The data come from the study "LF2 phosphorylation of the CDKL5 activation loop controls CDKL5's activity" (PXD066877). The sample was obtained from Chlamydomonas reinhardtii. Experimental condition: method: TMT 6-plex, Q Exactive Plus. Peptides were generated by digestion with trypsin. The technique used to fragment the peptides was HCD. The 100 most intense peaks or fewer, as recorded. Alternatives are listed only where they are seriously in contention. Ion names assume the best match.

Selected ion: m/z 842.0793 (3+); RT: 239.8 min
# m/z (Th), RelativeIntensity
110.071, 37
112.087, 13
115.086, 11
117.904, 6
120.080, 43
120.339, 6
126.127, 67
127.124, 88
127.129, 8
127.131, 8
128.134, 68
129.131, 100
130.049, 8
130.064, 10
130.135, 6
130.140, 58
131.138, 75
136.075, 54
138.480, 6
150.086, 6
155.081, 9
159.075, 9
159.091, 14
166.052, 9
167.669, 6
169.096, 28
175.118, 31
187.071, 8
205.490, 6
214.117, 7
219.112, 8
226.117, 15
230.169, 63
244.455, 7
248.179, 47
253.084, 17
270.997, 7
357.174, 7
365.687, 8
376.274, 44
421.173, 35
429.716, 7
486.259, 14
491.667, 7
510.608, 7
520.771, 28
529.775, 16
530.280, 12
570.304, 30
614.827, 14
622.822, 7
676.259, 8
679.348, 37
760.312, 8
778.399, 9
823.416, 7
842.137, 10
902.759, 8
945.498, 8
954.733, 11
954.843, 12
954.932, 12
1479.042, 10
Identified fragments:
166.05: y1
253.08: y2
421.17: y4
365.69: b4²⁺
429.72: b5²⁺
486.26: b6²⁺
529.78: b7²⁺
614.83: b9²⁺
679.35: b10²⁺
357.17: y4-CH4SO
520.77: b7-H2O²⁺
570.30: b8-H2O²⁺
159.08: internal AS
169.10: internal PA
219.11: internal AF
110.07: imm H
120.08: imm F
136.08: imm Y
230.17: whole tag
126.13: reporter
127.12: reporter
127.13: reporter
127.13: reporter
128.13: reporter
129.13: reporter
130.14: reporter
130.14: reporter
131.14: reporter
530.28: b7²⁺ isotope
Peptide call: (tmt)-AYHEQLSVAEITNAAFEPASM(ox)
ID confidence: 0.90
Modified residues: a TMT 6/10/11-plex tag on the N-terminus and oxidation on M21
Matched intensity: 71%
Backbone bonds with an ion: 9 of 20
Residues whose order the peaks leave open: A1-E4, V8-A9, I11-E17, P18-A19